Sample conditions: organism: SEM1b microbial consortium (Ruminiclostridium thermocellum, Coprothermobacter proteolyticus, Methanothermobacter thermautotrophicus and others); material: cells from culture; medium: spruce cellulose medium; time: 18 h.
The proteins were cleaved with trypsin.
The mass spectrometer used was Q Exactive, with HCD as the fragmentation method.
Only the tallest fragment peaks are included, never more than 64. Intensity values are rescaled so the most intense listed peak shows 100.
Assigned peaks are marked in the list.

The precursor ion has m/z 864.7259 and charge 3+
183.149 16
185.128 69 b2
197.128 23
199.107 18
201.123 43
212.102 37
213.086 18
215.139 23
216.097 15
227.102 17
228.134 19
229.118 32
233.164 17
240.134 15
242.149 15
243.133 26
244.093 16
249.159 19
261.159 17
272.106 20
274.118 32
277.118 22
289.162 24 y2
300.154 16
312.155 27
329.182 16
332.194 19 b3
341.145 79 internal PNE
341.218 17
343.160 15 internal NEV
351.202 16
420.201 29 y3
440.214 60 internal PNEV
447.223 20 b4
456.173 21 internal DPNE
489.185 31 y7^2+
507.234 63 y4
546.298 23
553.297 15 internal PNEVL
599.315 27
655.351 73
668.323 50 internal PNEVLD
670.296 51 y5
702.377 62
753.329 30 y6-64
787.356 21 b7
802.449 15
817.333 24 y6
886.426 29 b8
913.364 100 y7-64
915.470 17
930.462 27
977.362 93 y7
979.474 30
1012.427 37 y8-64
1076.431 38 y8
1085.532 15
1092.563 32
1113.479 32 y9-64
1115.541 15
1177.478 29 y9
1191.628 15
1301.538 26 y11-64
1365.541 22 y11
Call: AIFDPNEVLDLGMTVC[Carbamidomethyl]M[Oxidation]YSMNR [99%]
Modifications: carbamidomethylation on C16 and oxidation on M17
Formula: C110H174N28O36S4
Mass error: +1.2 ppm
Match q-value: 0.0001
Residues the ladder does not order: A1-I2, P5-E7, L9-L11, G12-M13, N21-R22